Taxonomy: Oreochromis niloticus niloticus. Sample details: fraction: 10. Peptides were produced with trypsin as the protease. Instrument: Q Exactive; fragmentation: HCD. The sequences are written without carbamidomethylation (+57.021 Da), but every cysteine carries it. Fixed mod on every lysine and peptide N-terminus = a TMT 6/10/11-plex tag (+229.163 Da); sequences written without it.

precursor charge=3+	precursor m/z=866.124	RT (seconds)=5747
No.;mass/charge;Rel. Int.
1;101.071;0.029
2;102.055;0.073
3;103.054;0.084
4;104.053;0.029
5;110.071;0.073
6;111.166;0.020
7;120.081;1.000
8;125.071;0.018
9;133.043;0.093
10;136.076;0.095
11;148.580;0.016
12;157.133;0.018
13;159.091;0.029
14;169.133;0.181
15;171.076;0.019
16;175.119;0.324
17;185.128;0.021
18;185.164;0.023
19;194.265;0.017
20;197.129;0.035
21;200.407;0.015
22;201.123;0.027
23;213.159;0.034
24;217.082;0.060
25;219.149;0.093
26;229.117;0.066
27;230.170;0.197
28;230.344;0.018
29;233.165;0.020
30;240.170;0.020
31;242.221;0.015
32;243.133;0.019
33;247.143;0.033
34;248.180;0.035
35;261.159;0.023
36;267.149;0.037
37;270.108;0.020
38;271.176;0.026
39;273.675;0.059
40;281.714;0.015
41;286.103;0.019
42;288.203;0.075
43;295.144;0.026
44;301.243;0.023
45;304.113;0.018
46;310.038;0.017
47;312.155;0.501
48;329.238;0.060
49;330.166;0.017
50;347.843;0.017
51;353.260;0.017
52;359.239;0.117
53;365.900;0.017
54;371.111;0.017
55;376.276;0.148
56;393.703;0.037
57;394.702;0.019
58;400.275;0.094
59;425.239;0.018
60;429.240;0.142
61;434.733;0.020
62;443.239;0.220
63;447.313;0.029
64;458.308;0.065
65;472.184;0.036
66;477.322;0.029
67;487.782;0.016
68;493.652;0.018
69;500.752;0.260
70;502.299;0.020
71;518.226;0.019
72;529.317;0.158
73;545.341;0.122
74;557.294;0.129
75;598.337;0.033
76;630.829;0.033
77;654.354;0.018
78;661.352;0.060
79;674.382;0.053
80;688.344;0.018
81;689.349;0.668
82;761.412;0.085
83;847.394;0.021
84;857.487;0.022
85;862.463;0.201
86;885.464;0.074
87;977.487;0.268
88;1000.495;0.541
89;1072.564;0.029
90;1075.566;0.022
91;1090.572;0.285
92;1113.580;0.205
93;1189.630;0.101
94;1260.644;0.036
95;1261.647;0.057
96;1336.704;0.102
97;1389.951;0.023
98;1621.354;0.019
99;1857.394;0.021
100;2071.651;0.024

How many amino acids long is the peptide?
It has 21 residues.

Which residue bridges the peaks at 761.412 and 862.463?
The difference is 101.051, which corresponds to threonine (T), residue mass 101.048.

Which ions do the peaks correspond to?
175.119 -> y(1) +R, 288.203 -> y(2) +L, 359.239 -> y(3) +A, 458.308 -> y(4) +V, 545.341 -> y(5) +S, 674.382 -> y(6) +E, 761.412 -> y(7) +S, 862.463 -> y(8) +T, 977.487 -> y(9) +D, 1090.572 -> y(10) +L, 1189.630 -> y(11) +V, 1336.704 -> y(12) +F, 329.238 -> b(1) +V, 400.275 -> b(2) +A, 529.317 -> b(3) +E, 689.349 -> b(4) +C, 885.464 -> b(6) +PV, 1000.495 -> b(7) +D, 1113.580 -> b(8) +L, 1260.644 -> b(9) +F, 271.176 -> y(2)-NH3, 1072.564 -> y(10)-H2O, 301.243 -> a(1), 661.352 -> a(4), 157.133 -> internal AL-CO, 169.133 -> internal PV-CO, 185.128 -> internal AL, 185.164 -> internal VL-CO, 197.129 -> internal PV, 201.123 -> internal DL-CO, 213.159 -> internal VL, 217.082 -> internal DT, 219.149 -> internal FV-CO, 229.117 -> internal DL, 233.165 -> internal LF-CO, 247.143 -> internal FV, 261.159 -> internal LF, 267.149 -> internal FF-CO, 286.103 -> internal DTS-H2O, 295.144 -> internal FF, 304.113 -> internal DTS, 312.155 -> internal PVD, 330.166 -> internal LDT, 425.239 -> internal PVDL, 472.184 -> internal CPVD, 102.055 -> imm E, 120.081 -> imm F, 133.043 -> imm C(cam), 230.170 -> whole tag

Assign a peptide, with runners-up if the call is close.
1. VAECPVDLFFVLDTSESVALR (confidence 99%)

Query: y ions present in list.
y1, y2, y3, y4, y5, y6, y7, y8, y9, y10, y11 and y12.

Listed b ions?
b1, b2, b3, b4, b6, b7, b8 and b9.

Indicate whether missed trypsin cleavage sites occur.
Zero.